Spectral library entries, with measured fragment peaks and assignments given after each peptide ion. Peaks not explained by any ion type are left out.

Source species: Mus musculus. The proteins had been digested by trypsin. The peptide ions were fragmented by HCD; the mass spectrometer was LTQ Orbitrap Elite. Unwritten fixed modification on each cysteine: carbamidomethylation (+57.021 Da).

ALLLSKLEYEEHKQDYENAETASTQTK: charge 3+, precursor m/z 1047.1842
[129.102,30] [y1-H2O]
[157.133,52] [a2]
[185.128,71] [b2]
[216.134,16] [int SK]
[248.160,25] [y2]
[266.161,9] [int HK]
[298.213,100] [b3]
[329.217,9] [int LSK]
[376.219,12] [y3]
[411.296,20] [b4]
[477.269,15] [y4]
[498.328,9] [b5]
[564.301,26] [y5]
[635.334,15] [y6]
[736.382,29] [y7]
[739.506,17] [b7]
[777.928,14] [b13++]
[778.426,16] [b13++ M+1]
[857.398,17] [y15++]
[865.424,17] [y8]
[868.550,11] [b8]
[899.466,15] [b15++]
[925.931,17] [y16++]
[936.460,17] [y9]
[990.456,9] [y17++]
[1041.513,24] [p-NH3+++]
[1050.505,22] [y10]
[1136.498,10] [y19++]
[1136.996,19] [y19++ M+1]
[1179.556,15] [y11]
[1201.019,19] [y20++]
[1249.053,10] [y21-NH3++]
[1257.570,26] [y21++]
[1288.631,8] [b22++]
[1321.625,13] [y22++]
[1342.606,24] [y12]
[1356.134,9] [y23-H2O++]
[1365.121,41] [y23++]
[1421.666,14] [y24++]
[1422.169,30] [y24++ M+1]
[1457.636,19] [y13]
[1568.666,13] [y14-NH3]
[1585.689,10] [y14]
[1586.692,15] [y14 M+1]
Estimated confidence: confident, 99%

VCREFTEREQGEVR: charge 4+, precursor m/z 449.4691
[120.081,3] [imm F]
[175.119,4] [y1]
[273.129,1] [b4++]
[274.188,12] [y2]
[437.230,3] [y7++]
[444.970,2] [p-H2O++++]
[445.219,1] [p-H2O++++ M+1]
[460.252,2] [y4]
[492.748,1] [y8-H2O++]
[493.244,1] [y8-NH3++]
[501.753,7] [y8++]
[512.591,10] [y12+++]
[543.767,2] [y9-NH3++]
[545.255,3] [b4]
[552.276,16] [y9++]
[565.934,100] [y13+++]
[588.313,1] [y5]
[593.253,2] [int CREF]
[625.811,4] [y10++]
[690.332,2] [y11++]
[717.357,1] [y6]
[761.349,2] [b12++]
Estimated confidence: confident, 99%

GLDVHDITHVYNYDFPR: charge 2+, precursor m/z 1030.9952
[120.081,5] [imm F]
[143.117,11] [a2]
[171.112,11] [b2]
[175.119,19] [y1]
[237.135,9] [int VH]
[253.093,28] [int HD]
[255.145,11] [y2-NH3]
[272.172,22] [y2]
[286.139,46] [b3]
[338.182,5] [int THV]
[352.162,15] [int DVH]
[366.178,13] [int HDI]
[419.240,100] [y3]
[494.273,22] [a5]
[522.268,29] [b5]
[534.267,7] [y4]
[637.294,54] [b6]
[697.325,10] [y5]
[712.854,4] [y11++]
[722.385,12] [a7]
[750.380,30] [b7]
[811.377,20] [y6]
[833.412,13] [b8-H2O]
[838.894,36] [y13++]
[839.398,45] [y13++ M+1]
[851.430,15] [b8]
[888.431,24] [y14++]
[945.948,7] [y15++]
[960.490,5] [a9]
[970.480,8] [b9-H2O]
[974.438,53] [y7]
[988.492,13] [b9]
[1021.991,7] [p-H2O++]
[1059.557,5] [a10]
[1073.507,41] [y8]
[1087.552,22] [b10]
[1210.565,49] [y9]
[1250.615,6] [b11]
[1311.615,70] [y10]
[1424.697,35] [y11]
[1522.707,5] [y12-NH3]
[1539.726,39] [y12]
[1540.726,43] [y12 M+1]
[1642.759,15] [b14]
[1676.781,12] [y13]
[1677.792,19] [y13 M+1]
Estimated confidence: confident, 99%

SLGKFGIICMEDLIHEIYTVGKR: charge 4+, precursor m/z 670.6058
[120.081,16] [imm F]
[133.043,18] [imm C(cam)]
[136.076,14] [imm Y]
[173.129,100] [a2]
[175.119,14] [y1]
[186.124,19] [int GK]
[201.124,25] [b2]
[240.135,6] [b3-H2O]
[274.122,7] [int IC]
[360.236,13] [y3]
[459.306,7] [y4]
[551.805,25] [y9++]
[560.352,12] [y5]
[590.331,11] [b6]
[608.342,10] [y10++]
[621.976,18] [y15+++]
[622.310,24] [y15+++ M+1]
[659.672,8] [y16+++]
[664.889,12] [y11++]
[675.420,6] [a7]
[703.414,73] [b7]
[722.400,26] [y12++]
[723.412,35] [y6]
[777.917,13] [y13-H2O++]
[786.924,56] [y13++]
[816.497,34] [b8]
[827.101,61] [y21+++]
[836.498,19] [y7]
[852.444,78] [y14++]
[922.466,6] [b16++]
[923.464,10] [y15-H2O++]
[923.951,18] [y15-NH3++]
[932.459,87] [y15++]
[965.543,22] [y8]
[976.524,8] [b9]
[989.000,23] [y16++]
[1074.052,11] [y18++]
[1102.598,29] [y9]
[1147.586,7] [y19++]
[1215.685,7] [y10]
Estimated confidence: confident, 99%

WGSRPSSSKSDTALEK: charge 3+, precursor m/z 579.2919
[129.102,90] [y1-H2O]
[130.086,17] [y1-NH3]
[147.112,26] [y1]
[159.091,45] [imm W]
[258.144,14] [y2-H2O]
[276.154,12] [y2]
[389.240,12] [y3]
[561.333,10] [y5]
[567.277,11] [b5-NH3]
[573.290,32] [p-H2O+++]
[573.616,100] [p-NH3+++]
[588.283,12] [b11++]
[676.347,16] [y6]
[763.379,30] [y7]
[775.391,53] [y15++]
[845.393,16] [b8]
Estimated confidence: confident, 99%

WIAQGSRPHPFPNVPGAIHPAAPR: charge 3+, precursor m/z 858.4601
[120.081,4] [imm F]
[159.092,13] [imm W]
[175.119,14] [y1]
[212.103,26] [int PN]
[226.119,6] [int PGA]
[235.118,5] [int PH]
[255.148,19] [y2-NH3]
[272.176,59] [y2]
[300.171,15] [b2]
[311.172,9] [int PNV]
[493.782,25] [y10++]
[494.278,11] [y5-NH3]
[511.299,33] [y5]
[517.267,11] [b9++]
[565.794,6] [b10++]
[630.816,8] [b11-NH3++]
[639.333,15] [b11++]
[648.361,13] [y6]
[744.875,18] [b13++]
[794.413,27] [b14++]
[852.772,10] [p-NH3+++]
[986.551,100] [y10]
[1033.530,25] [b9]
[1038.053,12] [y20++]
[1102.087,7] [y21++]
[1137.602,49] [y22++]
[1277.648,20] [b11]
[1296.712,31] [y13]
Estimated confidence: confident, 99%